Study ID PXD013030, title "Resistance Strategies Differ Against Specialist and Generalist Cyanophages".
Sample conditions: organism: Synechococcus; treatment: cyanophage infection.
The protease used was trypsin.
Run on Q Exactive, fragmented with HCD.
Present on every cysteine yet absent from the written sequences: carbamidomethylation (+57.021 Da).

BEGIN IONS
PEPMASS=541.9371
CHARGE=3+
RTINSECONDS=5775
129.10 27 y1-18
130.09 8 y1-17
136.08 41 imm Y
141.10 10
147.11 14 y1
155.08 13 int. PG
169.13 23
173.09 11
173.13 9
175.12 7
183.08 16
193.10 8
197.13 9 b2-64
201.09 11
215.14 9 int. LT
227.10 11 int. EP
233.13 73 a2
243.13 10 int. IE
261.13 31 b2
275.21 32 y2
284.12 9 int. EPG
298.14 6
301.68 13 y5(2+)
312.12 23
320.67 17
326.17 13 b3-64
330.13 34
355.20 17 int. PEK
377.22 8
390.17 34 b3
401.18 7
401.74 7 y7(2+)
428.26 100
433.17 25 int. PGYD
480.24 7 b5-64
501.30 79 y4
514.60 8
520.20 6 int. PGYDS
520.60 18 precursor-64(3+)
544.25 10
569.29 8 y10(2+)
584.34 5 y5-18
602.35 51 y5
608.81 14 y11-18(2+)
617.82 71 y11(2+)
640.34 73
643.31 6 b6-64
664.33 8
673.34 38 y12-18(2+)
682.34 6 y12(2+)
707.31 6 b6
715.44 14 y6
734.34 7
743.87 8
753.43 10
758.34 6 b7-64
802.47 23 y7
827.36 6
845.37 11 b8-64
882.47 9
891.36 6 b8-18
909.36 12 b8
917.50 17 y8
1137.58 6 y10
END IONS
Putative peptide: M[Oxidation]IEPGYDSLTPEKK 99%
Elemental formula: C71H114N16O25S
Explained intensity: 65%
Bonds covered: 10 of 13
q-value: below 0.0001
Observed mass: 1622.789 Da
Order not shown by the fragments: M1-I2, G5-Y6, P11-E12